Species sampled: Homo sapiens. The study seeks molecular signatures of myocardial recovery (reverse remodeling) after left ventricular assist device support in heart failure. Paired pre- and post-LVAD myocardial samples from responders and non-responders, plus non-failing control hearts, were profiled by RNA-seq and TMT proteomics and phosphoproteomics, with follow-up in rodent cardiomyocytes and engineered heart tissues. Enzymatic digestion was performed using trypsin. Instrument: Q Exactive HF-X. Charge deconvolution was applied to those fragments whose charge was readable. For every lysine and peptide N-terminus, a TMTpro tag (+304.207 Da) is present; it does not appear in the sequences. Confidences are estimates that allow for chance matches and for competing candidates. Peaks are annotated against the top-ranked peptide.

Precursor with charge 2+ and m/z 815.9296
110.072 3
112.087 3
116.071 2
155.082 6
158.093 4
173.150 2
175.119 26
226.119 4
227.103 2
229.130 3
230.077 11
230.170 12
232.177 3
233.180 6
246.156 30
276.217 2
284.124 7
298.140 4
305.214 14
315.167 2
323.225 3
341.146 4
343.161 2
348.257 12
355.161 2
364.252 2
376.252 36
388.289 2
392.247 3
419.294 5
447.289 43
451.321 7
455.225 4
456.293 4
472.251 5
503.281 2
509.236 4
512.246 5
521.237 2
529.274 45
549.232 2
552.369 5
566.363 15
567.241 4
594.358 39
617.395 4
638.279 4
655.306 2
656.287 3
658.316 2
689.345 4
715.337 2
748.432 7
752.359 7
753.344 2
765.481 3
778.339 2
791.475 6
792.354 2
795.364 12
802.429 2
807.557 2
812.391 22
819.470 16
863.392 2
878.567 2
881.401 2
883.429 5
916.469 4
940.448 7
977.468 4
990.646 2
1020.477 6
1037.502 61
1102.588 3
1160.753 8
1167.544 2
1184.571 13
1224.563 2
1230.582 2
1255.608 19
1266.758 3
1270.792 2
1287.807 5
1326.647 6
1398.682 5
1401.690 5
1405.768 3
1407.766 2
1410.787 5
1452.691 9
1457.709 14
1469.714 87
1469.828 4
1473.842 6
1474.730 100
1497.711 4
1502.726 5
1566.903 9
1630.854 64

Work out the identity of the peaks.
y1 +R = 175.119 | y2 +A = 246.156 | y4 +PE = 472.251 | y5 +G = 529.274 | y6 +E = 658.316 | y7 +G = 715.337 | y8 +P = 812.391 | y9 +A = 883.429 | y10 +G = 940.448 | y11 +P = 1037.502 | y12 +F = 1184.571 | y13 +A = 1255.608 | b1 +A = 376.252 | b2 +A = 447.289 | b3 +F = 594.358 | b5 +PG = 748.432 | b6 +A = 819.470 | b9 +PGE = 1102.588 | y1-NH3 = 158.093 | y2-NH3 = 229.130 | y4-NH3 = 455.225 | y5-NH3 = 512.246 | y8-NH3 = 795.364 | y11-NH3 = 1020.477 | y12-NH3 = 1167.544 | a1 = 348.257 | a2 = 419.294 | a3 = 566.363 | a6 = 791.475 | prec = 1630.854 | int(PG) = 155.082 | int(PGA) = 226.119 | int(PE) = 227.103 | int(PGE) = 284.124 | int(PEA) = 298.140 | int(PGEG) = 341.146 | int(APGE) = 355.161 | int(PGAPGE) = 509.236 | int(PGEGPE) = 567.241 | imm R-NH3 = 112.087 | intact tag = 305.214

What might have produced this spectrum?
AAFPGAPGEGPEAR (confidence 0.99)